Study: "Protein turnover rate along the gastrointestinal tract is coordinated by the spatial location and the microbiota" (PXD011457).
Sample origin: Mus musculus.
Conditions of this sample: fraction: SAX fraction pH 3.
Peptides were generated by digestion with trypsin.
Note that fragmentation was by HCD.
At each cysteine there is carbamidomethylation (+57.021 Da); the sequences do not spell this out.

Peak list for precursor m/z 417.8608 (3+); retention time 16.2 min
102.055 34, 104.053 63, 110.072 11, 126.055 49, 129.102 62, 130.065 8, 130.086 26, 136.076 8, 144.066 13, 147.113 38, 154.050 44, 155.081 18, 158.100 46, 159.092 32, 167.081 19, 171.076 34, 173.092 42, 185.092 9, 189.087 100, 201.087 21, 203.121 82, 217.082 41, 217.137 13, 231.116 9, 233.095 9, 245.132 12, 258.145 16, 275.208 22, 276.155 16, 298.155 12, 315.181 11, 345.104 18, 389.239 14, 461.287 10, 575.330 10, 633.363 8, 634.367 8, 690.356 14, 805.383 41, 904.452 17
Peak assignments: 147.11 y1 +K | 275.21 y2 +K | 461.29 y3 +W | 575.33 y4 +N | 690.36 y5 +D | 805.38 y6 +D | 904.45 y7 +V | 217.08 b2 +SE | 129.10 y1-H2O | 130.09 y1-NH3 | 189.09 a2 | 345.10 internal DDN | 102.06 immonium E | 104.05 immonium M | 159.09 immonium W
Sequence: SEMVDDNWKK (99%)
Mods: none; Molecular formula: C53H82N14O19S; Calculated monoisotopic mass: 1250.5601 Da; Share of listed intensity explained: 50%; Bond coverage: 8 of 9; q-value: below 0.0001; Protein match: Glutamyl aminopeptidase (Enpep, P16406); Residues: 256-265; Organism: Mus musculus; Residues whose order the peaks leave open: S1-E2